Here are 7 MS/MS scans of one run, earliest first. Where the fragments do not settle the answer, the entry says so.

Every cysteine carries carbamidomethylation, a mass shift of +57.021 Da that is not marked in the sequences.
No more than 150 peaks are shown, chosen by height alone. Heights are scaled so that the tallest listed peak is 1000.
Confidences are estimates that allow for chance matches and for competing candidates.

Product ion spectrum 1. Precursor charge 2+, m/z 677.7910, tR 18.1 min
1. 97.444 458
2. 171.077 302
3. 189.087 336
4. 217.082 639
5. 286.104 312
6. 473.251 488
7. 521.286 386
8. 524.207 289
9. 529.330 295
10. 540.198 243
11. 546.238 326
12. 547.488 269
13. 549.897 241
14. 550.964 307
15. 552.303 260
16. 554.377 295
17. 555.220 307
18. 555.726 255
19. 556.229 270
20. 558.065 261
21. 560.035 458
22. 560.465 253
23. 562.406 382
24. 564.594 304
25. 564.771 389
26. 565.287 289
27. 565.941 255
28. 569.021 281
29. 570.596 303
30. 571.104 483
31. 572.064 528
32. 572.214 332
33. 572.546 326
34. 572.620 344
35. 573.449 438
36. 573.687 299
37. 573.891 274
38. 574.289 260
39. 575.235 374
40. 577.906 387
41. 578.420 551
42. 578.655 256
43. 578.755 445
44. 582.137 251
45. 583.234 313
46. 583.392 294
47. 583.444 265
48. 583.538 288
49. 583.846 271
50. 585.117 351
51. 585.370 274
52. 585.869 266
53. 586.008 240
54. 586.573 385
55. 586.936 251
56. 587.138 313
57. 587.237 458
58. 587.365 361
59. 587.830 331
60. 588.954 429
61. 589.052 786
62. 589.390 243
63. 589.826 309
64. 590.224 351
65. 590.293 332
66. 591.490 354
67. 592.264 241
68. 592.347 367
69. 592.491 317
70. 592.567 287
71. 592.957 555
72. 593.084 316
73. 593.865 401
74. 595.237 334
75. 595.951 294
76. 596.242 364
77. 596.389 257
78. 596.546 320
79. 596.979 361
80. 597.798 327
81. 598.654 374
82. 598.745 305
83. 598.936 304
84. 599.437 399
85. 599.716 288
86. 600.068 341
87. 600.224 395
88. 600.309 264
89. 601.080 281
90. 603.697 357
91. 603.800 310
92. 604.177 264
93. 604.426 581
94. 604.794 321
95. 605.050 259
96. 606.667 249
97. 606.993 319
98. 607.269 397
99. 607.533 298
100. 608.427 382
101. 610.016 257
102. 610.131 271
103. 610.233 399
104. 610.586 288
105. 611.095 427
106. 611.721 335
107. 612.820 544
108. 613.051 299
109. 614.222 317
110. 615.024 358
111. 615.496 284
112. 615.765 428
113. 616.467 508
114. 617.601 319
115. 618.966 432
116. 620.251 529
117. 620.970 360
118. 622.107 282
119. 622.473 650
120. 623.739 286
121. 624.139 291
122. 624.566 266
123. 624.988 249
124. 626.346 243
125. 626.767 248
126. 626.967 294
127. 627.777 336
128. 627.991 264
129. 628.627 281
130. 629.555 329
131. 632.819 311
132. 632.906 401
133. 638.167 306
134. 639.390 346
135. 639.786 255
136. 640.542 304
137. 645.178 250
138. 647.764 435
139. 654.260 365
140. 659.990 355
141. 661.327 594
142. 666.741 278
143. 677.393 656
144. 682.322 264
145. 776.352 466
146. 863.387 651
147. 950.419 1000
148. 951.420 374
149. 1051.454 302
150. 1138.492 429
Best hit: TDSTSSN(deam)STGPSGR
P(correct): 0.90
Peak assignments:
- y10, 950.419
- y9, 863.387
- b2, 217.082
- y7, 661.327
- y5, 473.251
- y8, 776.352
- y12, 1138.492
- y10 M+1, 951.420
- a2, 189.087
- b3-H2O, 286.104
- y11, 1051.454
- y6, 574.289

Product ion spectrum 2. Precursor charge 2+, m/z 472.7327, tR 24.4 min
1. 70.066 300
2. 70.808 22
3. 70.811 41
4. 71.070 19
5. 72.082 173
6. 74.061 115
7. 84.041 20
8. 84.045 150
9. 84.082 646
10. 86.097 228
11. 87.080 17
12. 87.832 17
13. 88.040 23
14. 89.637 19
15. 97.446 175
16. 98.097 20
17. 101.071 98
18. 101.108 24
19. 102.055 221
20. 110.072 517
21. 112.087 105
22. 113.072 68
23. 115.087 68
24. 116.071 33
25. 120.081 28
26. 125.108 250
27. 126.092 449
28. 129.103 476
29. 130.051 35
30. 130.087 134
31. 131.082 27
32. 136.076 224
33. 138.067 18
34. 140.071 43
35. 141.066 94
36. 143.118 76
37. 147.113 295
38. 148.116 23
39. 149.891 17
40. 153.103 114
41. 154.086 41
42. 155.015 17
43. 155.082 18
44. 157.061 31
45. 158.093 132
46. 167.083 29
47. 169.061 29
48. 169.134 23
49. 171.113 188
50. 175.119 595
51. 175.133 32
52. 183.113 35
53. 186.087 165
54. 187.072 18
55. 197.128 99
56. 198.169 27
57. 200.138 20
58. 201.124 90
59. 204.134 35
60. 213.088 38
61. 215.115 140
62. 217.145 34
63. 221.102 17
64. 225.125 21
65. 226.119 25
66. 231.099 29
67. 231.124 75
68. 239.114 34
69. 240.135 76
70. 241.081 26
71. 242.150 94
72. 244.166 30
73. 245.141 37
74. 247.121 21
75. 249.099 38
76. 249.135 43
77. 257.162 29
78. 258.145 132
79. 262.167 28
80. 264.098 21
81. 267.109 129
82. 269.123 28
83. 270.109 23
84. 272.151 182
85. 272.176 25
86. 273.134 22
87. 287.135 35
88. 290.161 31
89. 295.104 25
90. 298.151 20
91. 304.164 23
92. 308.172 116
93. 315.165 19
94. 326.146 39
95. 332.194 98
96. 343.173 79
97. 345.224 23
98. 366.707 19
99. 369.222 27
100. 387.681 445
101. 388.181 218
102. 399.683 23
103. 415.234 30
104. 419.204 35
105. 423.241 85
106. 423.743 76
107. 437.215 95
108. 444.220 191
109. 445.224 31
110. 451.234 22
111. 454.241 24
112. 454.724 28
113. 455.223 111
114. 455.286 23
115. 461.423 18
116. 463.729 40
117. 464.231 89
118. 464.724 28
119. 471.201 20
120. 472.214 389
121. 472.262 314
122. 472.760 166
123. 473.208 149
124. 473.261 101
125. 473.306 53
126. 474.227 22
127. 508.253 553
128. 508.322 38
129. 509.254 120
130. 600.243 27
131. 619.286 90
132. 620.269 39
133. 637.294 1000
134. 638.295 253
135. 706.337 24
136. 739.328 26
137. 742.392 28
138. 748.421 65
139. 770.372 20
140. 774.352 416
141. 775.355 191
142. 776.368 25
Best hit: (ac)-KHEGFER
P(correct): 0.90
Peak assignments:
- y5, 637.294
- immonium K-NH3, 84.082
- y1, 175.119
- y4, 508.253
- immonium H, 110.072
- y6++, 387.681
- y6, 774.352
- y5 M+1, 638.295
- immonium E, 102.055
- y6++ M+1, 388.181
- y6 M+1, 775.355
- b1, 171.113
- immonium E-H2O, 84.045
- y1-NH3, 158.093
- y4 M+1, 509.254
- b2, 308.172
- immonium R-NH3, 112.087
- b3, 437.215
- y5-H2O, 619.286
- a1, 143.118
- precursor-H2O++, 463.729
- y5-NH3, 620.269
- y2-NH3, 287.135
- b3-H2O, 419.204
- b2-H2O, 290.161
- immonium F, 120.081
- immonium K, 101.108
- y2, 304.164
- y3, 451.234
- int(HEGF), 471.201

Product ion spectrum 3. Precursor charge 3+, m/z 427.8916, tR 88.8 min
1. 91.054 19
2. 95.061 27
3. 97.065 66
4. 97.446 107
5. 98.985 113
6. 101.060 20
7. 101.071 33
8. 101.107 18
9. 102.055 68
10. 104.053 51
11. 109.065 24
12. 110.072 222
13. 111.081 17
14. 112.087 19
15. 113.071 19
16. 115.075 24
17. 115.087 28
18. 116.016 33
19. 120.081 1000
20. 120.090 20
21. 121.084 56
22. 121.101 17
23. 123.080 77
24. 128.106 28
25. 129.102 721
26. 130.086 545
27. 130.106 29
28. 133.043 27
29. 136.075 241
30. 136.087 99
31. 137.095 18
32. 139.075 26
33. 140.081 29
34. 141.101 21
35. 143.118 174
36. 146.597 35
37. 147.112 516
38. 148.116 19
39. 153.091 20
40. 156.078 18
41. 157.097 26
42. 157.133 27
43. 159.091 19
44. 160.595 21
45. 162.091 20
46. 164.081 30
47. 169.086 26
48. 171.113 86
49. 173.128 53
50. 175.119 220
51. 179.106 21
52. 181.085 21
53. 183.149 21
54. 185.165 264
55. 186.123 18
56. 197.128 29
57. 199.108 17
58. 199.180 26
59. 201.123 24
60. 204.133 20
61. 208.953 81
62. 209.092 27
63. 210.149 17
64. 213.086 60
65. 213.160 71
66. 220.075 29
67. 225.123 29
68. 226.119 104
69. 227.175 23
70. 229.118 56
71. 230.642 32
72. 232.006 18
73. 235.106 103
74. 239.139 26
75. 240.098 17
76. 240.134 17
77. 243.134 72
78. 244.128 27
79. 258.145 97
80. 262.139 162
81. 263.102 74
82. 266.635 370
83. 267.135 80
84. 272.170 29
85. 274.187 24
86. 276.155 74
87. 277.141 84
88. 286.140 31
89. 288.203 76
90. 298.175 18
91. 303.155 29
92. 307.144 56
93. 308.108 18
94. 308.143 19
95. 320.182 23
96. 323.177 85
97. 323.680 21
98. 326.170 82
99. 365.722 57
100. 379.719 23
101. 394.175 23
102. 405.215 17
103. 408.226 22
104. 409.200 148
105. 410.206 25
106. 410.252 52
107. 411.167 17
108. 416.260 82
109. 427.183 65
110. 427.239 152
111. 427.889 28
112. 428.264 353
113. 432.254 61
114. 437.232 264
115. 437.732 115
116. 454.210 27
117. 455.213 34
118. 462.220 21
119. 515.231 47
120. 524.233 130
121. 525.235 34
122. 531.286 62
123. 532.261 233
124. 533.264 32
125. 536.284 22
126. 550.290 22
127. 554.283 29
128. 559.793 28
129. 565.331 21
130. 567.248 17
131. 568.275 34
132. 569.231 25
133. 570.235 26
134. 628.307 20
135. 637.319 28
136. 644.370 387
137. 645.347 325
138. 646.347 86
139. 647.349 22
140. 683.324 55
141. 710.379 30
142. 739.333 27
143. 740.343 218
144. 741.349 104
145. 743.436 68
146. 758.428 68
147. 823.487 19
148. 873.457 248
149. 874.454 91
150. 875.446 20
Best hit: (+26)-HRPDLIDFDK
P(correct): 0.80
Next best: another sequence or form (0.20)
Peak assignments:
- immonium F, 120.081
- y1-H2O, 129.102
- y1-NH3, 130.086
- y1, 147.112
- b4++, 266.635
- b5, 645.347
- b7++, 437.232
- b7, 873.457
- b4, 532.261
- immonium H, 110.072
- y2, 262.139
- y4, 524.233
- b7++ M+1, 437.732
- int(DF-CO), 235.106
- a1, 136.087
- b7 M+1, 874.454
- b5 M+1, 646.347
- b5++, 323.177
- int(PDL), 326.170
- b4++ M+1, 267.135
- int(DF), 263.102
- b6, 758.428
- int(PD), 213.086
- immonium F M+1, 121.084
- int(DL), 229.118
- b4-NH3, 515.231
- b9++, 568.275
- y4 M+1, 525.235
- b4 M+1, 533.264
- b1, 164.081
- int(PDLID), 554.283
- y1-H2O M+1, 130.106
- b2-NH3, 303.155
- y9++, 559.793
- precursor+++, 427.889
- y5, 637.319
- y2-H2O, 244.128
- int(LI-CO), 199.180
- int(DL-CO), 201.123
- b2, 320.182
- int(LI), 227.175
- b6++, 379.719
- b5 M+2, 647.349
- b5++ M+1, 323.680
- b2++, 160.595
- immonium R-NH3, 112.087
- y1 M+1, 148.116
- immonium K, 101.107

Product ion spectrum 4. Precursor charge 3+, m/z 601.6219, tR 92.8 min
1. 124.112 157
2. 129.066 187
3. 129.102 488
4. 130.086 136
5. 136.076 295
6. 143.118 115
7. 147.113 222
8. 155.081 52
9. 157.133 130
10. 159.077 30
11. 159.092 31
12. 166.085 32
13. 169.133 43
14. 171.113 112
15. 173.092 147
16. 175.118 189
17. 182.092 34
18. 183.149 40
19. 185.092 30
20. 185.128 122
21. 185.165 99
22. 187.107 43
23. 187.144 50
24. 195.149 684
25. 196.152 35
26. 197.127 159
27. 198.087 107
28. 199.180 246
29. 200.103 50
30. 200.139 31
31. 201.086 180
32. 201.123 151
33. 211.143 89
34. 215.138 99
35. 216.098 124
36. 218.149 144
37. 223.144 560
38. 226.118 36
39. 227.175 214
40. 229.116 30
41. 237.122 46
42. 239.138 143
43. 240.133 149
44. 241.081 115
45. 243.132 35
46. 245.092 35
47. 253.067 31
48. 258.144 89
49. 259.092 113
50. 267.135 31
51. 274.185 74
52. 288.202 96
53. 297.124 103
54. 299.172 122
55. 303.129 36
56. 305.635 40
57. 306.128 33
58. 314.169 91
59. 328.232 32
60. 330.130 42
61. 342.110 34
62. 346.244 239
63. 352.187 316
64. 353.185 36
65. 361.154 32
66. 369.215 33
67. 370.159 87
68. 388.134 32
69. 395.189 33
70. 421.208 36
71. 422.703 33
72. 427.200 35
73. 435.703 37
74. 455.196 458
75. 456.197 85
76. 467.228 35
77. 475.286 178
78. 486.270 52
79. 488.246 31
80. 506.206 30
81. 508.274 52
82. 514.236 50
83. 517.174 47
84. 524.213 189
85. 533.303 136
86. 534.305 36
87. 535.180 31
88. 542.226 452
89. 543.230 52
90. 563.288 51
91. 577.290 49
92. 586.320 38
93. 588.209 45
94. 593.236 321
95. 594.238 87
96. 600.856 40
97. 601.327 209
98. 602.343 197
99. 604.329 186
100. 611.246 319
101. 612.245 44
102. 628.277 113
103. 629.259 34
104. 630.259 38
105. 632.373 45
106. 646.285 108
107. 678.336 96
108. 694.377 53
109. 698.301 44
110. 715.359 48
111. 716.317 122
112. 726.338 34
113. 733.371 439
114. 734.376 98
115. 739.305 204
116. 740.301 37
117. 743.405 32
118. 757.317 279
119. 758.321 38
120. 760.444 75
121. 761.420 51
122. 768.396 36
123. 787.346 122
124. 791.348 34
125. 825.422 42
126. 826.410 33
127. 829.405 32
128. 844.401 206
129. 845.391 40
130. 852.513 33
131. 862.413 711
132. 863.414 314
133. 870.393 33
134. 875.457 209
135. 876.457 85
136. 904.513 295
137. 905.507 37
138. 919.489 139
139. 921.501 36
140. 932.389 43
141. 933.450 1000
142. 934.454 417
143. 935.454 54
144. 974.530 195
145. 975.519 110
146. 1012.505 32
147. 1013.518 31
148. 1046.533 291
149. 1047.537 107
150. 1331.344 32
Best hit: no reliable match

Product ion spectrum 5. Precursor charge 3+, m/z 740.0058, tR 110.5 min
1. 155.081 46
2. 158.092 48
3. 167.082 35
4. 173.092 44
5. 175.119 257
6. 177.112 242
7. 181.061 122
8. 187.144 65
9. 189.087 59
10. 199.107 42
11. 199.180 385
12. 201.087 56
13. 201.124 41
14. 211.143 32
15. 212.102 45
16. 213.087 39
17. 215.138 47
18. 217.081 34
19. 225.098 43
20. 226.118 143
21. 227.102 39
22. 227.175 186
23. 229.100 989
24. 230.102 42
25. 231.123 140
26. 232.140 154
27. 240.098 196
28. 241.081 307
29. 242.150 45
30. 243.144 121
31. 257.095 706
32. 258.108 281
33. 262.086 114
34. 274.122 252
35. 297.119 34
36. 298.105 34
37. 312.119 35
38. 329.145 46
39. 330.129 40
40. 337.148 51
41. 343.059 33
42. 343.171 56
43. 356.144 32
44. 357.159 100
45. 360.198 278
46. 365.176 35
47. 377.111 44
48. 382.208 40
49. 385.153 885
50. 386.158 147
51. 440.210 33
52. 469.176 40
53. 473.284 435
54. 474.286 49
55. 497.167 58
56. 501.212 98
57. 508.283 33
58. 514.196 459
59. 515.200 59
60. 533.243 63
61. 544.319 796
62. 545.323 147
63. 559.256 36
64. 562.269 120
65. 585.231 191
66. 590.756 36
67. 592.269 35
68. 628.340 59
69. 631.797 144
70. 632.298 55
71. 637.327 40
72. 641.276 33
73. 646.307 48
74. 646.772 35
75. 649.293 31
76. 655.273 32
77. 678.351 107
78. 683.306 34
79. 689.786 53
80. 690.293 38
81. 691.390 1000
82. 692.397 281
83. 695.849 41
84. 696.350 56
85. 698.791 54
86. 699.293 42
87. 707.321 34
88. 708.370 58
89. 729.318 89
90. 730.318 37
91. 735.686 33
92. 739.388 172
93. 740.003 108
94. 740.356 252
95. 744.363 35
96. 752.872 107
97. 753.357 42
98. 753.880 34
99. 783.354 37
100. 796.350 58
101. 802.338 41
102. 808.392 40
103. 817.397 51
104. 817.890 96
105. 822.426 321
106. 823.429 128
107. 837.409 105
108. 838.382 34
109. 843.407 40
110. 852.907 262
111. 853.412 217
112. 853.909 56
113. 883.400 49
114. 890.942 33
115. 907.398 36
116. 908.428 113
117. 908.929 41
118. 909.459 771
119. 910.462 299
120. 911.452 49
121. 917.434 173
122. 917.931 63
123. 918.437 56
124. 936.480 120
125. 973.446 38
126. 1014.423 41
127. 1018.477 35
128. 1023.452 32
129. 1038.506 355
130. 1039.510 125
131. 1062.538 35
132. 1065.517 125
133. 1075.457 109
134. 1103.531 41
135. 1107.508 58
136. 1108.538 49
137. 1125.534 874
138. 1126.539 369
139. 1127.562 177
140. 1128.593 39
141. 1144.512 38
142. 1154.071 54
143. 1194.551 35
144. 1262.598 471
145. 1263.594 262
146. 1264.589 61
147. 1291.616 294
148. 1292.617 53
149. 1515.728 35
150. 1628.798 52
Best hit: CLQ(-nh3)EAENKHSESMFALQGR
P(correct): 0.75
Next best: another sequence or form (0.25)
Peak assignments:
- y6, 691.390
- b3, 385.153
- y10, 1125.534
- y5, 544.319
- y8, 909.459
- y11, 1262.598
- b4, 514.196
- y4, 473.284
- y10 M+1, 1126.539
- y9, 1038.506
- y7, 822.426
- int(Q(-nh3)E), 241.081
- y8 M+1, 910.462
- y6 M+1, 692.397
- y3, 360.198
- y15++, 852.907
- y11 M+1, 1263.594
- y1, 175.119
- b2, 274.122
- y15++ M+1, 853.412
- b5, 585.231
- y16++, 917.434
- y2, 232.140
- b3 M+1, 386.158
- y5 M+1, 545.323
- y11++, 631.797
- y7 M+1, 823.429
- y9 M+1, 1039.510
- int(NK), 243.144
- y16-H2O++, 908.428
- b9-H2O, 1075.457
- precursor+++, 740.003
- y13++, 752.872
- a3, 357.159
- y16++ M+1, 917.931
- y11 M+2, 1264.589
- int(SE-CO), 189.087
- b4 M+1, 515.200
- b4-NH3, 497.167
- y16++ M+2, 918.437
- int(EA), 201.087
- y3-NH3, 343.171
- y15++ M+2, 853.909
- y12++ M+1, 696.350
- y11++ M+1, 632.298
- b12++, 698.791
- b12-H2O++, 689.786
- y14++, 817.397
- y4 M+1, 474.286
- y1-NH3, 158.092
- int(LQ), 242.150
- int(EA-CO), 173.092
- int(HS), 225.098
- b12++ M+1, 699.293
- y16-H2O++ M+1, 908.929
- y12++, 695.849
- y14-H2O++, 808.392
- int(EAE), 330.129
- int(Q(-nh3)E-CO), 213.087
- b12-H2O++ M+1, 690.293
- b10++, 590.756
- int(Q(-nh3)EA), 312.119
- b11-NH3++, 646.772
- y13-NH3++, 744.363
- int(SE), 217.081
- b11++, 655.273

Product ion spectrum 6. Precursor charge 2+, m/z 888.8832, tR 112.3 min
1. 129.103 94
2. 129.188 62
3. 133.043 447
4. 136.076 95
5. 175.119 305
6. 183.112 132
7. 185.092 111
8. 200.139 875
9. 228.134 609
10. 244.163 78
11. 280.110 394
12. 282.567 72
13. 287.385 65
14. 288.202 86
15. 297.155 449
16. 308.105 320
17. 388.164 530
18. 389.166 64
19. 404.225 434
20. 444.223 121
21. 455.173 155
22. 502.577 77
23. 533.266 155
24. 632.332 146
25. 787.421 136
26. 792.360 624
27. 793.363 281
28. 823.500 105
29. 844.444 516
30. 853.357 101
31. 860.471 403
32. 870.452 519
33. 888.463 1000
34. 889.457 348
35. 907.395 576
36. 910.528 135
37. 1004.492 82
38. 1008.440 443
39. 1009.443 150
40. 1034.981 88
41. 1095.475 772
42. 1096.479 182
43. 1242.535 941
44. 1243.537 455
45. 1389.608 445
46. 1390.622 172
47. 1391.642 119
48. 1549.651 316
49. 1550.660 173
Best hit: NICFFSTN(deam)CVEGTAR
P(correct): 0.99
Peak assignments:
- y11, 1242.535
- a2, 200.139
- y10, 1095.475
- y7, 792.360
- b2, 228.134
- y8, 907.395
- b3, 388.164
- y11 M+1, 1243.537
- immonium C(cam), 133.043
- y12, 1389.608
- y9, 1008.440
- y4, 404.225
- int(CF-CO), 280.110
- int(CF), 308.105
- y13, 1549.651
- y1, 175.119
- y7 M+1, 793.363
- y10 M+1, 1096.479
- y13 M+1, 1550.660
- y12 M+1, 1390.622
- y5, 533.266
- int(CFF), 455.173
- y9 M+1, 1009.443
- y6, 632.332
- b7-NH3, 853.357
- b3 M+1, 389.166

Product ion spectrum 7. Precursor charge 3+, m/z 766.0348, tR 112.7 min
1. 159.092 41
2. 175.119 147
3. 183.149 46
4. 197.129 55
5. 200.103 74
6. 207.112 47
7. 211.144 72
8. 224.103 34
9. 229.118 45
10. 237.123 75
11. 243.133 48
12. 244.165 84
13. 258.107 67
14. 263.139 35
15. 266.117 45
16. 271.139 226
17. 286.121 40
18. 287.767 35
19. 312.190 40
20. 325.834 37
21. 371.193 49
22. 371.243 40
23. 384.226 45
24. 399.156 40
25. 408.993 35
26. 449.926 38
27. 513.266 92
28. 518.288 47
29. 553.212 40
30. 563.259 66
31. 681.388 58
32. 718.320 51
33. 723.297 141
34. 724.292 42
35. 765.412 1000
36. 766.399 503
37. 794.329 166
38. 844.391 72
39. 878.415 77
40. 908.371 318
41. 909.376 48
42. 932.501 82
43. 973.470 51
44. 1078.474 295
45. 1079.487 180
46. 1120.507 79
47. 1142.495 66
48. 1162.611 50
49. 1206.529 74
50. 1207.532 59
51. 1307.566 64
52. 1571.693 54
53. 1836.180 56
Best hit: AAQLEPITYTQGLNACEQMR with an M+2 precursor
P(correct): 0.99
Peak assignments:
- y7, 908.371
- y9, 1078.474
- b3, 271.139
- y9 M+1, 1079.487
- y6, 794.329
- y1, 175.119
- y5, 723.297
- b5, 513.266
- int(AQ), 200.103
- y10, 1206.529
- int(PI), 211.144
- int(EQ), 258.107
- y4, 563.259
- y10 M+1, 1207.532
- y13, 1571.693
- int(QLE), 371.193
- y7 M+1, 909.376
- int(LE), 243.133
- int(PI-CO), 183.149
- b4, 384.226
- int(PIT), 312.190

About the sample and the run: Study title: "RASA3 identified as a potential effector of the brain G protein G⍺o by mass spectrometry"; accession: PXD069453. Organism: Mus musculus. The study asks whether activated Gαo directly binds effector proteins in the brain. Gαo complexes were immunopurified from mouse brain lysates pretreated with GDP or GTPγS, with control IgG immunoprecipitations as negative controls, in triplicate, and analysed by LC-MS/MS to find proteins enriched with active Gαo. Digestion was done with trypsin. Instrument: Q Exactive Plus (fragmentation by HCD).